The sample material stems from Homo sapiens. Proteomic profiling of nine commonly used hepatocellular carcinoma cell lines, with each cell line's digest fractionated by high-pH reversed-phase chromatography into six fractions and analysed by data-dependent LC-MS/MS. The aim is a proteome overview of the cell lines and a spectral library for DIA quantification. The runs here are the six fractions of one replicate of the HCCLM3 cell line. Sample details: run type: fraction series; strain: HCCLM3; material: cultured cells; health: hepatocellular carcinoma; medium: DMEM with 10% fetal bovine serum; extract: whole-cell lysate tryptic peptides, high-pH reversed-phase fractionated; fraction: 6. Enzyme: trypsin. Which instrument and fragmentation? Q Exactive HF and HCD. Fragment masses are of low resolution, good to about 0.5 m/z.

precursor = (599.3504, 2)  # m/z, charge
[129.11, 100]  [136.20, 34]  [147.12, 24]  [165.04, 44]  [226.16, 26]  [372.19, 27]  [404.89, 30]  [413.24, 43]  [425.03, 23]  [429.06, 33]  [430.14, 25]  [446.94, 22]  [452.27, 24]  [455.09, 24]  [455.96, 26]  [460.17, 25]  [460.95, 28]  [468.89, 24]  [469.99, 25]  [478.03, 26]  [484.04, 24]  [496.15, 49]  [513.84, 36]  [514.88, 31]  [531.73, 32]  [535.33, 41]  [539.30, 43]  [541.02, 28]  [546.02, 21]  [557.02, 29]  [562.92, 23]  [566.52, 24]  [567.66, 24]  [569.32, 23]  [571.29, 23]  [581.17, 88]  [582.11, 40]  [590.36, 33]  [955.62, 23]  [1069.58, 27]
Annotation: 129.11 (y1-H2O), 147.12 (y1), 226.16 (b2-NH3), 413.24 (b8++), 460.17 (y4), 535.33 (y10++), 590.36 (parent-H2O++), 955.62 (y9), 1069.58 (y10)
Rank 1: KNSSALHSLLK (99%)
Formula: C52H92N16O16
Intensity explained: 26%
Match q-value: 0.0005
Source protein: Protein virilizer homolog (VIRMA, Q69YN4)
Organism: Homo sapiens